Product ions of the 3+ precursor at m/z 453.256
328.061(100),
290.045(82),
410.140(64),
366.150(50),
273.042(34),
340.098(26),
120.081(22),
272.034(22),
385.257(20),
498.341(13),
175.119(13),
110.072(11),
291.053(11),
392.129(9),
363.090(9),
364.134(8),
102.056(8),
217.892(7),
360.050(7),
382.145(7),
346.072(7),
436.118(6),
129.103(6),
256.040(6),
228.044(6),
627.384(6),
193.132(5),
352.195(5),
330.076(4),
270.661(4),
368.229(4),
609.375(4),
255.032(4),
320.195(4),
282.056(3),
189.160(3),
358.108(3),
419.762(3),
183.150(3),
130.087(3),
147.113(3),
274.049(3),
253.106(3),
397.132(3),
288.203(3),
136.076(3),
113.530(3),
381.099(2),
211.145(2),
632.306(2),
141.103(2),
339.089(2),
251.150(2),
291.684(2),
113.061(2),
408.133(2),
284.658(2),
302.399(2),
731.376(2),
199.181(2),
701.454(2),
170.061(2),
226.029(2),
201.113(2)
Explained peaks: y3 at 385.26; y4 at 498.34; y1 at 175.12; imm E at 102.06; y5 at 627.38; y3²⁺ at 193.13; y3-NH3 at 368.23; y5-H2O at 609.38; y2 at 288.20; b4 at 632.31; b5 at 731.38
Call: IK[+114.0429]EM[+15.9949]VELPLR
Assignment confidence: 0.85
Runners-up: none
PTMs: a diglycine remnant of ubiquitin on K2 and oxidation on M4
Molecular formula: C59H104N16O18S
Calculated mass: 1356.7435 Da
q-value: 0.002
Source protein: Transitional endoplasmic reticulum ATPase (VCP, P55072)
Position in protein: 216-225
Species: Homo sapiens
Termini: one end was not made by the enzyme
Residues whose order the peaks leave open: I1-M4

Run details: Source species: Homo sapiens. Sample details: strain: U2OS; material: cells; treatment: MG132 (proteasome inhibitor); dose: 10 µM; time: 4 h; medium: DMEM with 10% fetal bovine serum; extract: diGly (K-ε-GG) antibody enrichment; fraction: pool P2. The peptides come from proteins digested with trypsin. Acquisition details: instrument Q Exactive, fragmentation HCD.